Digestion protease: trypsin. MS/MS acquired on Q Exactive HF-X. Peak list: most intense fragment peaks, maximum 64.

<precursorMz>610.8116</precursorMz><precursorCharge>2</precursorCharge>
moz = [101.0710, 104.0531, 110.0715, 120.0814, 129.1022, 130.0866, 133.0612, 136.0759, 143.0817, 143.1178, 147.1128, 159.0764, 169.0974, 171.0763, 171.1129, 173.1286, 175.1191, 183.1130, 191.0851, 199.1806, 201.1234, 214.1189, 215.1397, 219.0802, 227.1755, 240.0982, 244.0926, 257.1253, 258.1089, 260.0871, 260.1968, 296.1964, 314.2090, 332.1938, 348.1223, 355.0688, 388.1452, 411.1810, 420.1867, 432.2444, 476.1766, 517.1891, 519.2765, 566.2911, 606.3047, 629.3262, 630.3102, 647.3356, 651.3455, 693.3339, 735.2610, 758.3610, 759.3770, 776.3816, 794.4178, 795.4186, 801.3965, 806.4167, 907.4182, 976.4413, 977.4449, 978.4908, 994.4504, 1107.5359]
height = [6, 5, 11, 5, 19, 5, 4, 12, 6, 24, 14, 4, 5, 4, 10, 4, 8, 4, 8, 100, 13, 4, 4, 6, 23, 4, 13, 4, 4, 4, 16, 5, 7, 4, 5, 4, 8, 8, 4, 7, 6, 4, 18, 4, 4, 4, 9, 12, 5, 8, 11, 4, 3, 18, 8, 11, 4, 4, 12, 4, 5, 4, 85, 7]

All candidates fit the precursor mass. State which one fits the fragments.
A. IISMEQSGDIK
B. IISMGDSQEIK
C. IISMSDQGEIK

A, which is IISMEQSGDIK.

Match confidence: 99%
Ions assigned:
  101.0710 imm Q
  104.0531 imm M
  129.1022 y1-H2O
  130.0866 y1-NH3
  147.1128 y1
  173.1286 internal IS-CO
  183.1130 internal IS-H2O
  191.0851 internal SM-CO
  199.1806 a2
  201.1234 internal IS
  219.0802 internal SM
  227.1755 b2
  240.0982 internal EQ-H2O
  258.1089 internal EQ
  260.0871 internal SGD
  260.1968 y2
  296.1964 b3-H2O
  314.2090 b3
  348.1223 internal SME
  388.1452 internal QSGD
  432.2444 y4
  519.2765 y5
  629.3262 y6-H2O
  630.3102 y6-NH3
  647.3356 y6
  758.3610 y7-H2O
  776.3816 y7
  907.4182 y8
  976.4413 y9-H2O
  994.4504 y9
  1107.5359 y10